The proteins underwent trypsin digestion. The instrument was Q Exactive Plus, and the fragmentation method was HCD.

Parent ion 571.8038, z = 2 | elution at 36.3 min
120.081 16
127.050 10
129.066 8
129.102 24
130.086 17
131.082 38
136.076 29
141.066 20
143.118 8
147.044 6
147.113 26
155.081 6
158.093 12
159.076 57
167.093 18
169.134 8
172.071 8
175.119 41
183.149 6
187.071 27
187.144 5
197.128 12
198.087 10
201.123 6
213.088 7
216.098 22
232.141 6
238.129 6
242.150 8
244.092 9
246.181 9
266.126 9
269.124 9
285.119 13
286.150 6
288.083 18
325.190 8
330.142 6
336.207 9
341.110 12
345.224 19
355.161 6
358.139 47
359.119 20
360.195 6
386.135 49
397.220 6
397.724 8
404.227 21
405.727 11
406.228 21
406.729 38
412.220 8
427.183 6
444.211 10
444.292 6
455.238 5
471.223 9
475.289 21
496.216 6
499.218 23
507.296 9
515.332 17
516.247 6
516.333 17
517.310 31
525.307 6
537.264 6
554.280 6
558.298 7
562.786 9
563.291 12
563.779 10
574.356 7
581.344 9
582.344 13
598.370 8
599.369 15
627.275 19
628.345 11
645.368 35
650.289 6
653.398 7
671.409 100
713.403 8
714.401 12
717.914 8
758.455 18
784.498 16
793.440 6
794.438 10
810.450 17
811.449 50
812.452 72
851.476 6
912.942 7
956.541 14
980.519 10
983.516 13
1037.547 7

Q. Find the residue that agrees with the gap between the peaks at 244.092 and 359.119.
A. It works out to 115.027, which fits aspartate (D) (residue mass 115.027).

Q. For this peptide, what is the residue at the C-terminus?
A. Lysine, written K.

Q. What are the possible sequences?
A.
- ADGDLPVAGSIK - 99%

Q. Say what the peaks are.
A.
129.102 y1-18
130.086 y1-17
147.113 y1
159.076 a2
187.071 b2
216.098 a3
244.092 b3
288.083 internal DGD
336.207 y7^2
341.110 b4-18
359.119 b4
412.220 internal PVAGS
475.289 y5
525.307 internal PVAGSI
563.291 prec-17^2
574.356 y6
653.398 y7-18
671.409 y7
784.498 y8
956.541 y10